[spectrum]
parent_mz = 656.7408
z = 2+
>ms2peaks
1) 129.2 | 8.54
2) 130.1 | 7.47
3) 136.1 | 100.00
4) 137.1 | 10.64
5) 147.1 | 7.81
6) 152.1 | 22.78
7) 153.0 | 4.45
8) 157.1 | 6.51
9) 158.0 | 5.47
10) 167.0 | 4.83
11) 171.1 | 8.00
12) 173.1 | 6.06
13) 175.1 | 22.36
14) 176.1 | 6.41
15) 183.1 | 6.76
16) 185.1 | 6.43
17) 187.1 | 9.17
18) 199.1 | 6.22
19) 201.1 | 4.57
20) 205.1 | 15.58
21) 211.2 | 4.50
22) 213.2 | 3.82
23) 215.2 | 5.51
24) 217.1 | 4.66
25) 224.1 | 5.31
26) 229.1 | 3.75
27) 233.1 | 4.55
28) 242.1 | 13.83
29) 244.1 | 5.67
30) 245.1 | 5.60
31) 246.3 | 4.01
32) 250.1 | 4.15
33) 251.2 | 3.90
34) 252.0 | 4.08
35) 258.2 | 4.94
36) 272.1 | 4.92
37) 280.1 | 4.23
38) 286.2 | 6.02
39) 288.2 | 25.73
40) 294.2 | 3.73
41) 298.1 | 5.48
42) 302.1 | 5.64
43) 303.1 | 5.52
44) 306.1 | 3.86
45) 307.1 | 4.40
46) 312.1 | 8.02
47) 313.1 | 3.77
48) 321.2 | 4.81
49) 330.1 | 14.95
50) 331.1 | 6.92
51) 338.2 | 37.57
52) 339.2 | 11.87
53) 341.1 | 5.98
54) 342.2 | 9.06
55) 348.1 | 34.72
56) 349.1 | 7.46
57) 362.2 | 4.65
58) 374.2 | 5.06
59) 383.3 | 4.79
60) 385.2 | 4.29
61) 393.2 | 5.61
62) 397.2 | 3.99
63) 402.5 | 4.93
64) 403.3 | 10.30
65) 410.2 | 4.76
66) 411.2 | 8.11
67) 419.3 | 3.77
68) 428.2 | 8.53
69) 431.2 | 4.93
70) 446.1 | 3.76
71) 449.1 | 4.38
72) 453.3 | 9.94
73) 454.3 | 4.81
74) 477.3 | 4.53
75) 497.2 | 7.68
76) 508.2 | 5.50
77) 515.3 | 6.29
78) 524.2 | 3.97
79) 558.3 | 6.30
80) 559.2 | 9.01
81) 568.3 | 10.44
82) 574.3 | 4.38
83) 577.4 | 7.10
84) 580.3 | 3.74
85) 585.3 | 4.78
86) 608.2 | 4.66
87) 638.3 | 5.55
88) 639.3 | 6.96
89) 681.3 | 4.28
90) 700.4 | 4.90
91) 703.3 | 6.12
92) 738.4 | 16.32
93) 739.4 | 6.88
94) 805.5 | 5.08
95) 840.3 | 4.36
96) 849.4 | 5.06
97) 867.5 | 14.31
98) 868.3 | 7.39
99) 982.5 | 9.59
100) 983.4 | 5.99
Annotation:
ion	m/z
y1 +R	175.1
y2 +Y	338.2
y3 +D	453.3
y4 +D	568.3
y5 +L	681.3
y6 +G	738.4
y7 +E	867.5
y8 +D	982.5
b3 +S(ph)YD	446.1
y1-H2O	157.1
y2-NH3	321.2
y7-H2O	849.4
b2-H3PO4	233.1
b3-H3PO4	348.1
b3-H2O	428.2
b4-H3PO4	477.3
imm. Y	136.1
y6+i	739.4
y7+i	868.3
y8+i	983.4
Rank 1: S(ph)YDEGLDDYR 0.99
PTMs: phosphorylation on S1
Species: Mus musculus
Residues whose order the peaks leave open: S1-Y2

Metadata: The specimen is from Mus musculus. The spectra were recorded on Orbitrap Fusion Lumos. Fragments were measured at unit resolution, so match them within 0.5 m/z.